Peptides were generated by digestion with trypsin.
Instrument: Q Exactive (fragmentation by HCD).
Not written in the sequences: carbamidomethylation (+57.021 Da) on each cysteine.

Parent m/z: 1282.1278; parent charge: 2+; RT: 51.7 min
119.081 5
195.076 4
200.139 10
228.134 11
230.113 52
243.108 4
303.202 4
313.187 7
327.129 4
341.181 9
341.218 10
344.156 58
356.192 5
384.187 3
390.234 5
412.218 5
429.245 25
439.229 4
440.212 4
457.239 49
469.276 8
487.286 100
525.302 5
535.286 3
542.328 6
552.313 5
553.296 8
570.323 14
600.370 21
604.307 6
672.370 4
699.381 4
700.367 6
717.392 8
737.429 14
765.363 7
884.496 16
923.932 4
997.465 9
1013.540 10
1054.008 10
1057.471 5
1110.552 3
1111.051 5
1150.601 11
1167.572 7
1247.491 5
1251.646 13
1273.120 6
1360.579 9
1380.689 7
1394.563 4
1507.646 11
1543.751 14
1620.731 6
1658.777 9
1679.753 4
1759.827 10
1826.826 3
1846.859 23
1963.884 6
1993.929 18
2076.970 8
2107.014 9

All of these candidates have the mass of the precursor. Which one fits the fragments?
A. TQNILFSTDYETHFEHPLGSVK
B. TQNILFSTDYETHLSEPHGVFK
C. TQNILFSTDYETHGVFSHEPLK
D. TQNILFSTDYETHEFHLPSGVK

Candidate D. Count of matched b and y ions: 25 for A, 20 for B, 20 for C and 30 for D.

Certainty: confident, 99%
Annotation: 487.286 = y5, 344.156 = b3, 230.113 = b2, 457.239 = b4, 429.245 = a4, 1846.859 = y16, 600.370 = y6, 1993.929 = y17, 884.496 = y8, 1543.751 = y13, 570.323 = b5, 737.429 = y7, 1251.646 = y11, 1150.601 = y10, 228.134 = int. NI, 200.139 = int. NI-CO, 1054.008 = y18++, 1759.827 = y15, 341.218 = int. NIL, 1013.540 = y9, 341.181 = int. PSGV, 2107.014 = y18, 1658.777 = y14, 997.465 = y17++, 553.296 = b5-NH3, 2076.970 = b17, 717.392 = b6, 469.276 = y5-H2O, 1380.689 = y12, 1167.572 = y20++, 542.328 = a5, 1273.120 = parent-H2O++, 1963.884 = b16, 700.367 = b6-NH3, 552.313 = b5-H2O, 390.234 = y4, 1111.051 = y19++ 13C, 356.192 = int. QNI, 440.212 = b4-NH3, 1679.753 = b14, 303.202 = y3, 243.108 = int. QN, 439.229 = b4-H2O, 327.129 = b3-NH3, 923.932 = y16++, 699.381 = b6-H2O, 1826.826 = b15, 1110.552 = y19++